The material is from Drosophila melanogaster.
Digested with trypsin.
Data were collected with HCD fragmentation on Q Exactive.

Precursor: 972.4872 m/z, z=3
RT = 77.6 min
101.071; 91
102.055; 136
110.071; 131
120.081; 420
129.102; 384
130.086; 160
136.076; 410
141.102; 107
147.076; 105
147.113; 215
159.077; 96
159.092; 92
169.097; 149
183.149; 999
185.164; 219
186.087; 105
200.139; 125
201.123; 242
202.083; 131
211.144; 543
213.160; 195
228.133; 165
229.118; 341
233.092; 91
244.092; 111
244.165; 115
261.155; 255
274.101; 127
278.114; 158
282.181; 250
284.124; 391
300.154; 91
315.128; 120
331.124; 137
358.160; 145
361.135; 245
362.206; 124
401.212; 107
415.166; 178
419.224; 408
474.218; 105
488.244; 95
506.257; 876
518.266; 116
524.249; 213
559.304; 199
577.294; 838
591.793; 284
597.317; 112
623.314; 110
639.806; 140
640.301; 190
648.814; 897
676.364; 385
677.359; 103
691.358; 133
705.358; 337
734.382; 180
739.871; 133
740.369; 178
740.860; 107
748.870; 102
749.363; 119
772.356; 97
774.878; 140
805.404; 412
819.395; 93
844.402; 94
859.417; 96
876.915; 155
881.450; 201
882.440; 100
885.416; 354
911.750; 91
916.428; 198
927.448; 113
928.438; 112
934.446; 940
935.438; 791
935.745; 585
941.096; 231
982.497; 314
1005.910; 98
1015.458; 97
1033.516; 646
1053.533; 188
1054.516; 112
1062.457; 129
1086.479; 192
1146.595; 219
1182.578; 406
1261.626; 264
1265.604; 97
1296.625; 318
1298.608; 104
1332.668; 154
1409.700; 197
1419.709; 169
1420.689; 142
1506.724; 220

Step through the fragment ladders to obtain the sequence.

Precursor m/z = 972.4872, charge = 3+, neutral mass = 2914.440 Da.

y ladder, starting at 19.018 for water plus a proton, read from the C-terminus:
y1 147.113: +128.095 = K
y2 261.155: +114.042 = N
y3 362.206: +101.051 = T
y4 419.224: +57.018 = G
y5 506.257: +87.033 = S
y6 577.294: +71.037 = A
y7 676.364: +99.070 = V
y8 805.404: +129.040 = E
y9 934.446: +129.042 = E
y10 1033.516: +99.070 = V
y11 1146.595: +113.079 = L/I
y12 1261.626: +115.031 = D
y13 1332.668: +71.042 = A
y15 1506.724: +174.056 = tentatively A + C, or S + S, order unknown
Gap from the last y ion to MH+: 1408.72 = unidentified residues

b series read N-terminus first; origin at a proton (1.007):
b2 211.144: +210.137 = tentatively L/I + P, order unknown
b3 282.181: +71.037 = A
b 734.382: +452.201 = unidentified residues
b 881.450: +147.068 = F
b 982.497: +101.047 = T
b 1053.533: +71.036 = A
b 1182.578: +129.045 = E
b 1296.625: +114.047 = N
b 1409.700: +113.075 = L/I

The steps fix [210.137 Da]A[452.201 Da]FTAENL[174.056 Da]ADLVEEVASGTNK, where a mass stands for residues that they leave open. Any L could be I.

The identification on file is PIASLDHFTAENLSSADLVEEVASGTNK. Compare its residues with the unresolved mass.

PI weighs 210.137, for the gap of 210.137.
SLDH weighs 452.202, for the gap of 452.201.
SS weighs 174.064, for the gap of 174.056.
Calculated mass 2914.420 Da; observed 2914.440 Da.

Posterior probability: 90%
Marked peaks:
m/z 183.15: a2
m/z 934.45: y9
m/z 648.81: b12²⁺
m/z 506.26: y5
m/z 577.29: y6
m/z 1033.52: y10
m/z 211.14: b2
m/z 120.08: imm F
m/z 805.40: y8
m/z 419.22: y4
m/z 1182.58: b11
m/z 676.36: y7
m/z 129.10: y1-H2O
m/z 885.42: b17²⁺
m/z 229.12: int(LD)
m/z 705.36: b13²⁺
m/z 1296.63: b12
m/z 982.50: b9
m/z 591.79: b11²⁺
m/z 1261.63: y12
m/z 261.16: y2
m/z 282.18: b3
m/z 361.14: int(SSAD)
m/z 201.12: int(SL)
m/z 1506.72: y15
m/z 185.16: int(LV-CO)
m/z 1146.60: y11
m/z 147.11: y1
m/z 881.45: b8
m/z 916.43: y9-H2O
m/z 1409.70: b13
m/z 213.16: int(LV)
m/z 640.30: b12-NH3²⁺
m/z 1053.53: b10
m/z 734.38: b7
m/z 740.37: b14-H2O²⁺ 13C
m/z 228.13: int(NL)
m/z 130.09: y1-NH3
m/z 876.92: b17-NH3²⁺
m/z 1332.67: y13
m/z 358.16: int(VEE)
m/z 639.81: b12-H2O²⁺
m/z 102.06: imm E
m/z 739.87: b14-H2O²⁺
m/z 110.07: imm H
m/z 274.10: int(SAD)
m/z 200.14: int(NL-CO)
m/z 362.21: y3
m/z 315.13: int(AEN)
m/z 518.27: b10-H2O²⁺
m/z 244.09: int(EN)
m/z 401.21: y4-H2O
m/z 748.87: b14²⁺
m/z 1265.60: y24-NH3²⁺
m/z 159.08: int(AS)
m/z 488.24: y5-H2O
m/z 819.40: b16-NH3²⁺
m/z 300.15: int(ADL)